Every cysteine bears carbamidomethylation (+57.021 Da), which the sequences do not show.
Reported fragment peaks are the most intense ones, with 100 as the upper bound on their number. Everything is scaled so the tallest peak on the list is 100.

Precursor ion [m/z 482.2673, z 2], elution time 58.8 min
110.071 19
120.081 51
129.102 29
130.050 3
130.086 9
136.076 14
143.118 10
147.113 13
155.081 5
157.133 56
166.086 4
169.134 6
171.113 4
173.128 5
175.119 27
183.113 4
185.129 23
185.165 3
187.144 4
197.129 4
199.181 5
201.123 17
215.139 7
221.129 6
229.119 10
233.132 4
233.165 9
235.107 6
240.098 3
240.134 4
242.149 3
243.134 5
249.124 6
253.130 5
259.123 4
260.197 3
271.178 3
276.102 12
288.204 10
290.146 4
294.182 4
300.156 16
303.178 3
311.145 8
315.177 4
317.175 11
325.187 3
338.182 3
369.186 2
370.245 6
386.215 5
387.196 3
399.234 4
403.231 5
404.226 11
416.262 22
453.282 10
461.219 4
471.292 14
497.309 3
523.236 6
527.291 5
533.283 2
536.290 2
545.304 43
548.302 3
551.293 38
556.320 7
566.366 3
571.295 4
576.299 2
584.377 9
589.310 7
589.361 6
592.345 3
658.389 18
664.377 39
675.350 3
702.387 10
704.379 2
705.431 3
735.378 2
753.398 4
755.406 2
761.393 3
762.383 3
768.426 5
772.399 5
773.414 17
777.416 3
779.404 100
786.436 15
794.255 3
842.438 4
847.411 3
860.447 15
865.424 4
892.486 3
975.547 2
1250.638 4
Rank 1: ALDLFTQR (firm)
PTMs: none; Chemical formula: C43H70N12O13; Calculated mass: 962.5185 Da; Share of listed intensity explained: 39%; Cleavages seen: 7 of 7; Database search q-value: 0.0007; Observed mass: 962.520 Da; Order taken from the database: none
Peak labels: {"immonium F": 120.08, "a2": 157.13, "y1": 175.12, "b2": 185.13, "b3": 300.16, "y2": 303.18, "y3-H2O": 386.22, "y3-NH3": 387.20, "y3": 404.23, "y4-H2O": 533.28, "y4": 551.29, "y5": 664.38, "y6-H2O": 761.39, "y6-NH3": 762.38, "y6": 779.40, "y7": 892.49}
Further peaks fit a co-eluting peptide: KQITISDLEQLR, 3+, precursor 481.94. Ions: y2 288.20, b3 370.25, y3 416.26, b4 471.29, y4 545.30, b5 584.38, y5 658.39, y6 773.41, b7 786.44, y7 860.45

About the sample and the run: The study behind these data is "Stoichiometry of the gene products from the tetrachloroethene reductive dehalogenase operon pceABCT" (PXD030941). For digestion, trypsin was used. The spectra were recorded on Orbitrap Exploris 480.